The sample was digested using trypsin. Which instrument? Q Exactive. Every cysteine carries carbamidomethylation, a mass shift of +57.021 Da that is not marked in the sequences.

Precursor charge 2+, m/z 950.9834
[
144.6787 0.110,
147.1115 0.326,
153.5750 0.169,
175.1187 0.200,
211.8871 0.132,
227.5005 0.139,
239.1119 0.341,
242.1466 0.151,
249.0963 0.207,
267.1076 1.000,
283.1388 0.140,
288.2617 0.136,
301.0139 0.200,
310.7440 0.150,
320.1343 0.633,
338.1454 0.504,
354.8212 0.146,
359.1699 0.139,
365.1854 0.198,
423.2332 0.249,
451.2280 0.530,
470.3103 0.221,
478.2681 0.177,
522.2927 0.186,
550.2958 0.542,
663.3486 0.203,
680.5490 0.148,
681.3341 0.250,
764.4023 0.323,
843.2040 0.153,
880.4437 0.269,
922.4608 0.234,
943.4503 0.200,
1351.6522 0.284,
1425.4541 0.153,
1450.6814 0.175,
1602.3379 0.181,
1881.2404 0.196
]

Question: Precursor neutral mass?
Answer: From (m/z − 1.00728) × 2 we get 1899.952 Da.

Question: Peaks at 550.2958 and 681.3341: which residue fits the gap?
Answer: Between the peaks lies a gap of 131.0383, matching methionine (M), for which the residue mass is 131.0405.

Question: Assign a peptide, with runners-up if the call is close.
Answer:
- HEAIVMQAVSATGQLMSK - almost certain

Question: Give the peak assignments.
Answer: y1 at 147.1115, a2 at 239.1119, internal-QL at 242.1466, b2-18 at 249.0963, b2 at 267.1076, b3-18 at 320.1343, b3 at 338.1454, y3 at 365.1854, a4 at 423.2332, b4 at 451.2280, y4 at 478.2681, b5 at 550.2958, y6 at 663.3486, b6 at 681.3341, y7 at 764.4023, b8 at 880.4437, y9 at 922.4608, y13 at 1351.6522

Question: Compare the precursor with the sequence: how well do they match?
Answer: The m/z calculates to 950.9846, so the error is -1.3 ppm.

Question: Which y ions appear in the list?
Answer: y1, y3, y4, y6, y7, y9 and y13.